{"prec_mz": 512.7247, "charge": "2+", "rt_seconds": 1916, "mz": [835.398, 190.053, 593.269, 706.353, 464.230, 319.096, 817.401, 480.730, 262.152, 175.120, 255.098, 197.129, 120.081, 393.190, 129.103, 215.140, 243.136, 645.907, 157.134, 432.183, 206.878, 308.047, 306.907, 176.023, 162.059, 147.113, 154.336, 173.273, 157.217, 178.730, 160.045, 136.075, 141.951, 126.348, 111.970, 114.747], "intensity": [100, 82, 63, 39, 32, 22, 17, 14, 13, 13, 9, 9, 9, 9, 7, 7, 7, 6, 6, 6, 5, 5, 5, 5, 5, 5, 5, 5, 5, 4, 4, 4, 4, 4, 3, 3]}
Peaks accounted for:
162.06 a1
175.12 y1
190.05 b1
215.14 int. EL-CO
243.14 int. EL
255.10 b2-CH4SO
262.15 y2
319.10 b2
393.19 y3
432.18 b3
464.23 y4
480.73 precursor-CH4SO++
593.27 y5
706.35 y6
817.40 y7-H2O
835.40 y7
Proposed sequence: [Acetyl]-M[Oxidation]ELEAMSR (confidence 99%)
Molecular formula: C40H69N11O16S2
Calculated monoisotopic mass: 1023.4365 Da
Precursor error: -1.6 ppm
Share of listed intensity explained: 81%
Bond coverage: 7 of 7
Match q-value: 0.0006
Protein: Dolichyl-diphosphooligosaccharide--protein glycosyltransferase subunit TMEM258 (TMEM258, P61165)
Residues: 1-8

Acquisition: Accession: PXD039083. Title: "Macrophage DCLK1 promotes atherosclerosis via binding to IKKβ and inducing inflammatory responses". Sampled organism(s): Homo sapiens. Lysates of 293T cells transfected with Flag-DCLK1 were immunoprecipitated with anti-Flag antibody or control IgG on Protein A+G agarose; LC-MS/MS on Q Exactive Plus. Experimental condition: strain: HEK293T; material: cell lysate immunoprecipitate; genotype: Flag-DCLK1 overexpression; extract: co-immunoprecipitation. Protease for the digest: trypsin. Which instrument and fragmentation? Q Exactive Plus and HCD.